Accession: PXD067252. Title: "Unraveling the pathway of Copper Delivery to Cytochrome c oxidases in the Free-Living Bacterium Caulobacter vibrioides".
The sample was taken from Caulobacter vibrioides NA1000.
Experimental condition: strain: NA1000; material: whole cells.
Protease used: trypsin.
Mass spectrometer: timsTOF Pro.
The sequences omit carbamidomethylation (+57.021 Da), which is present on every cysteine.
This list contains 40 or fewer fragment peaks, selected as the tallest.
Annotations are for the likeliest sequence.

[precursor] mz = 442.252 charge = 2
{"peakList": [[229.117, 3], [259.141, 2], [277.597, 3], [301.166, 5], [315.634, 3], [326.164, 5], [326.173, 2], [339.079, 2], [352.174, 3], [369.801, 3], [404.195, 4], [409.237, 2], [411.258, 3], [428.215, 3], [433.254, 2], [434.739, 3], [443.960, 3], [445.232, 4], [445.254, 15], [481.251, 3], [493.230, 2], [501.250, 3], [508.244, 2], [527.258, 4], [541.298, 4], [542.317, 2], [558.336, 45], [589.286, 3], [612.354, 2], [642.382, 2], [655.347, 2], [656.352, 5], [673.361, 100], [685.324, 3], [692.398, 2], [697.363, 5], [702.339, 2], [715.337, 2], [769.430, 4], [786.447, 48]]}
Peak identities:
445.254 y4
558.336 y5
673.361 y6
786.447 y7
326.173 b3
655.347 y6-18
769.430 y7-17
433.254 precursor-18^2+
229.117 internal-ID
428.215 internal-DLQA
Ranked matches:
1. PIDLQAAR [good, 95%]
PTMs: none
Molecular formula: C38H66N12O12
Calculated mass: 882.4923 Da
Matched intensity: 71%
Cleavages seen: 4 of 7
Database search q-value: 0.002
Organism: Caulobacter vibrioides
Specificity: one end was not made by the enzyme
Order not fixed by the main ion series: Q5-R8